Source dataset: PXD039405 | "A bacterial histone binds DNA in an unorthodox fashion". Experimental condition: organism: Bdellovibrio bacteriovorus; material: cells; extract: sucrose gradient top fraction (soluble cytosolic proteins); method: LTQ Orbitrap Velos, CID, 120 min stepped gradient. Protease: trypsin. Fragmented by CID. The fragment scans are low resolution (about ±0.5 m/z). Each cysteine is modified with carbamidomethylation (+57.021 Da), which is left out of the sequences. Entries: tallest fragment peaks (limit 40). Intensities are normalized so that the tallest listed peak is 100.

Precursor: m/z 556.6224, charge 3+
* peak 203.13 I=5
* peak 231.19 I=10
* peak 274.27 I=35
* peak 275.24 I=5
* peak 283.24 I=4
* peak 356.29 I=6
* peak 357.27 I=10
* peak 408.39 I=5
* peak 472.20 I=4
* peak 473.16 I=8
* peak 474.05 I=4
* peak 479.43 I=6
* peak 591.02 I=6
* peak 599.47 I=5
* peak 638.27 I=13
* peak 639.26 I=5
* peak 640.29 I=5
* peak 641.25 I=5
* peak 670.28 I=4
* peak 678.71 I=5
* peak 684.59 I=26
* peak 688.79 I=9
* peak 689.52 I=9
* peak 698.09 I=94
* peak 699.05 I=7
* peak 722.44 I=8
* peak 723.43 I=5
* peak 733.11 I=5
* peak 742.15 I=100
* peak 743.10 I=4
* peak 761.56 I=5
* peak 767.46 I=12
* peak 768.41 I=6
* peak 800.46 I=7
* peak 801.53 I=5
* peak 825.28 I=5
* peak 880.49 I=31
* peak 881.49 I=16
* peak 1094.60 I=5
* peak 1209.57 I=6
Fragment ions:
y2 274.27
b3-H2O 283.24
y10(2+) 599.47
b7 641.25
y12(2+) 684.59
b13-H2O(2+) 688.79
b13(2+) 698.09
y13(2+) 742.15
Likeliest peptide: GKN[Deamidated]GLVAHECIVDVR (85%)
Calculated mass: 1666.8461 Da
Intensity explained: 54%
Protein match: Glycine dehydrogenase (decarboxylating) (gcvP, Q6MPZ6)
Taxon: Bdellovibrio bacteriovorus